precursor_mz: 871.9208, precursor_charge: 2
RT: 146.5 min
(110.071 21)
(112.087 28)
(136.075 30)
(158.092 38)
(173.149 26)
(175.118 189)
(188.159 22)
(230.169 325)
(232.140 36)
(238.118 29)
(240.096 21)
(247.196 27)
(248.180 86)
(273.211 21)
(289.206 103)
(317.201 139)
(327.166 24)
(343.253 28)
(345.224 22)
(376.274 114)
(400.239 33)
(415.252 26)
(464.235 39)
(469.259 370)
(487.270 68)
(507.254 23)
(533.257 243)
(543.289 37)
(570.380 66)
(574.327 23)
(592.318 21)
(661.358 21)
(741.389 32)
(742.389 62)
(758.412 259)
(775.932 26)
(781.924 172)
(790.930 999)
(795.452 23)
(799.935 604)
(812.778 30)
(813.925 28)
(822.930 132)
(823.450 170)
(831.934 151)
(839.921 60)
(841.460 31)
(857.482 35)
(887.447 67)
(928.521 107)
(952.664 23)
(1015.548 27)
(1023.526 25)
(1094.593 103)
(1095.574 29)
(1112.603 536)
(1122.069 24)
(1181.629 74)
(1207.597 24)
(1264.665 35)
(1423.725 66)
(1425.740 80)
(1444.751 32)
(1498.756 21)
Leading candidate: (tmt)-SM(ox)S(ph)PSAVPSAASLGR
Chance of being right: 0.99
Runners-up: none in contention
Modified residues: a TMT 6/10/11-plex tag on the N-terminus, oxidation on M2 and phosphorylation on S3; Precursor error: -0.1 ppm; Matched intensity: 43%; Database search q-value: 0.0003; Source protein: Flagellar associated protein (CHLRE_12g536600v5, A0A2K3D574)
What each peak is:
  112.087 immonium R-NH3
  158.092 y1-NH3
  175.118 y1
  230.169 intact tag
  232.140 y2
  289.206 a1
  317.201 b1
  327.166 internal-PSAA
  345.224 y3
  400.239 b2-CH4SO
  464.235 b2
  533.257 b3-H3PO4
  574.327 y6
  661.358 y7
  741.389 y8-NH3
  758.412 y8
  822.930 precursor-H3PO4²⁺
  839.921 precursor-CH4SO²⁺
  857.482 y9
  887.447 b7-H3PO4
  928.521 y10
  1015.548 y11
  1094.593 y12-H2O
  1095.574 y12-NH3
  1112.603 y12
  1181.629 y13-H3PO4

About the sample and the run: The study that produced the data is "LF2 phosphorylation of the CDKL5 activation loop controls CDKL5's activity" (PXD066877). The origin of the sample is Chlamydomonas reinhardtii. Sample conditions: method: TMT 6-plex, Q Exactive Plus. Cleaved with trypsin. Fragmentation by HCD.